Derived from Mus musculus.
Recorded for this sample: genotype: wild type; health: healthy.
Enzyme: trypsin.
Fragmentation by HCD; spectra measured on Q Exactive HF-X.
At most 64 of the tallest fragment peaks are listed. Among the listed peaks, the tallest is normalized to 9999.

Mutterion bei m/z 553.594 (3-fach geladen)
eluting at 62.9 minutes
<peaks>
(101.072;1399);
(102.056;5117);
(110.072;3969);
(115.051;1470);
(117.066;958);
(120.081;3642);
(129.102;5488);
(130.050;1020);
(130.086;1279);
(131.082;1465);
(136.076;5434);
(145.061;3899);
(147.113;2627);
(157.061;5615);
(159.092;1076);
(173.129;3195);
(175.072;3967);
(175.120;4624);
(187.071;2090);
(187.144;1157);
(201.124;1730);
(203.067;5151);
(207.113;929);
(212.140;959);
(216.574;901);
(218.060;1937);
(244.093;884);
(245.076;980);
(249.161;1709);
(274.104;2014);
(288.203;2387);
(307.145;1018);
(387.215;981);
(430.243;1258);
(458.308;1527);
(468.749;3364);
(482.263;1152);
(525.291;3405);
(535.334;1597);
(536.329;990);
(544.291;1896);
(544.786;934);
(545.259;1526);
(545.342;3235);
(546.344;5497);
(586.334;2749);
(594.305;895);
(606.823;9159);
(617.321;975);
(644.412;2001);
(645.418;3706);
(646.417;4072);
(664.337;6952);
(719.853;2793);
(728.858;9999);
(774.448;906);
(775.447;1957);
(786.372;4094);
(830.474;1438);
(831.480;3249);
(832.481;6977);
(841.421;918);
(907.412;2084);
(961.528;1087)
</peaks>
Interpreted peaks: 175.120 y1 +R | 617.321 y5 | 387.215 y6^2+ +R | 468.749 y7^2+ +Y | 525.291 y8^2+ +L | 606.823 y9^2+ +Y | 664.337 y10^2+ +D | 728.858 y11^2+ +E | 786.372 y12^2+ +D | 203.067 b2 +SD | 719.853 y11-18^2+ | 175.072 a2 | 102.056 imm E | 136.076 imm Y
Possible sequences: {"SDEDYLYREELAR": "confident, 99%"}
PTMs: none
Chemical formula: C71H107N19O27
Monoisotopic mass: 1657.7584 Da
Cleavages seen: 9 of 12
Protein match: NADPH--cytochrome P450 reductase (Por, P37040)
Protein positions: 569-581
Protein's organism: Mus musculus
Precursor neutral mass: 1657.760 Da
Further peaks fit a co-eluting peptide: SGEGEVSGLLR (2+), giving 145.061 b2 | 274.104 b3 | 288.203 y2 | 458.308 y4 | 545.342 y5 | 644.412 y6 | 830.474 y8